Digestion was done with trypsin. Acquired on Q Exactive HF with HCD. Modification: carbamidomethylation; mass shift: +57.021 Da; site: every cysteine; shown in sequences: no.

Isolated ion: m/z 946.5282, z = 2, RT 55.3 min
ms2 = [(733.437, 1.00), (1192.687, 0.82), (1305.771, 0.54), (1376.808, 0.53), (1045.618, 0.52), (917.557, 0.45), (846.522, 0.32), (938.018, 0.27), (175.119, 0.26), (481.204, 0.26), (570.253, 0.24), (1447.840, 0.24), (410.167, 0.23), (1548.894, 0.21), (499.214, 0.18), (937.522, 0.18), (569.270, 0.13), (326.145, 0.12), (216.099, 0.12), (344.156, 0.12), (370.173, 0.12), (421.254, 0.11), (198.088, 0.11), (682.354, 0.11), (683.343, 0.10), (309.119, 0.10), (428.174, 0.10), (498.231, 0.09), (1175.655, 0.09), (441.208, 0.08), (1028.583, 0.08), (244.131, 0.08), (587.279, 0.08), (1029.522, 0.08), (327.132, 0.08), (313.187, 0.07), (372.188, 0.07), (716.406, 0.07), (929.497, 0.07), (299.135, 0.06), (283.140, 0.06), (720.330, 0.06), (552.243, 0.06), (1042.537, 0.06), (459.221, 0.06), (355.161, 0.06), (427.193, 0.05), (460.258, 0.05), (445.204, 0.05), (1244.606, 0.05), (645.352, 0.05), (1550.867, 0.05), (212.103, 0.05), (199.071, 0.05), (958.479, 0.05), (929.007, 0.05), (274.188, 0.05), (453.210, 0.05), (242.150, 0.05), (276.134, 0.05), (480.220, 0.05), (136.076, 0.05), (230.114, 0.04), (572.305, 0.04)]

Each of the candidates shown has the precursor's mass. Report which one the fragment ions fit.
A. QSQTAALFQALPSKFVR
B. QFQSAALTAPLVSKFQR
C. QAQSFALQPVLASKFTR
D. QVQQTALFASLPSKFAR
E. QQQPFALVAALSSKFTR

Answer: A
Matched b and y fragment ions: 16 for A, 3 for B, 1 for C, 1 for D and 2 for E.

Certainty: secure
Fragment annotation: 175.119 is y1, 198.088 is b2-H2O, 199.071 is b2-NH3, 212.103 is internal QT-H2O, 216.099 is b2, 230.114 is internal QT, 244.131 is internal TAA, 274.188 is y2, 276.134 is internal FQ, 313.187 is internal QAL, 326.145 is b3-H2O, 327.132 is b3-NH3, 344.156 is b3, 372.188 is internal QTAA, 421.254 is y3, 427.193 is b4-H2O, 428.174 is b4-NH3, 445.204 is b4, 460.258 is internal ALFQ, 498.231 is b5-H2O, 499.214 is b5-NH3, 569.270 is b6-H2O, 570.253 is b6-NH3, 587.279 is b6, 682.354 is b7-H2O, 683.343 is b7-NH3, 716.406 is y6-NH3, 733.437 is y6, 846.522 is y7, 917.557 is y8, 937.522 is prec-H2O(2+), 938.018 is prec-NH3(2+), 1028.583 is y9-NH3, 1045.618 is y9, 1175.655 is y10-NH3, 1192.687 is y10, 1305.771 is y11, 1376.808 is y12, 1447.840 is y13, 1548.894 is y14